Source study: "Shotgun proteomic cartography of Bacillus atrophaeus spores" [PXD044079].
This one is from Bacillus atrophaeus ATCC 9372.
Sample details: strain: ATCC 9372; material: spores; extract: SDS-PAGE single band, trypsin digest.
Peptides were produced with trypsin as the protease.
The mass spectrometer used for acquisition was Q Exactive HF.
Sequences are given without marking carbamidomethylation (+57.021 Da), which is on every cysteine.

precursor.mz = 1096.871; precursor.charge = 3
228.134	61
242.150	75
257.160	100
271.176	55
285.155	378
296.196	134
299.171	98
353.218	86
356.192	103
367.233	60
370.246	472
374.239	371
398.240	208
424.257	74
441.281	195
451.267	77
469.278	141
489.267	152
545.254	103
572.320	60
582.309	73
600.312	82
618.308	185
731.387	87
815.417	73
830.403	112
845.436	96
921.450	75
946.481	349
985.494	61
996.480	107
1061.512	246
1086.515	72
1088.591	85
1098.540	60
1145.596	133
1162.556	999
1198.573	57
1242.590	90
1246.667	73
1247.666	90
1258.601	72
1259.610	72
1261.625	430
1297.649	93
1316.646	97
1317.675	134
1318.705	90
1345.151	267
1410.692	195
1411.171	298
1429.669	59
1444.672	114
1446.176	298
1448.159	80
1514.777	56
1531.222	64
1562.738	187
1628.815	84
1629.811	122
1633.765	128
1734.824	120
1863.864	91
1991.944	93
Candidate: AGVGIAMGNAQDIVKETADWVTDTNIEDGVAK 99%
Modified residues: none; Chemical formula: C140H226N38O51S; Calculated mass: 3287.5980 Da; Explained intensity: 72%; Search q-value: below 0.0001; Precursor neutral mass: 3287.591 Da
Annotated peaks:
* 228.134 = b3
* 242.150 = int(GIA)
* 257.160 = a4
* 285.155 = b4
* 370.246 = a5
* 374.239 = y4
* 398.240 = b5
* 441.281 = a6
* 451.267 = b6-18
* 469.278 = b6
* 489.267 = y5
* 572.320 = a7
* 582.309 = b7-18
* 600.312 = b7
* 618.308 = y6
* 731.387 = y7
* 845.436 = y8
* 921.450 = b19^2
* 946.481 = y9
* 996.480 = y18^2
* 1061.512 = y10
* 1162.556 = y11
* 1198.573 = b13
* 1259.610 = y23^2
* 1261.625 = y12
* 1297.649 = b14
* 1316.646 = y24^2
* 1345.151 = y25^2
* 1410.692 = y26^2
* 1429.669 = y13-18
* 1446.176 = y27^2
* 1531.222 = y29^2
* 1562.738 = y14
* 1633.765 = y15
* 1734.824 = y16
* 1863.864 = y17
* 1991.944 = y18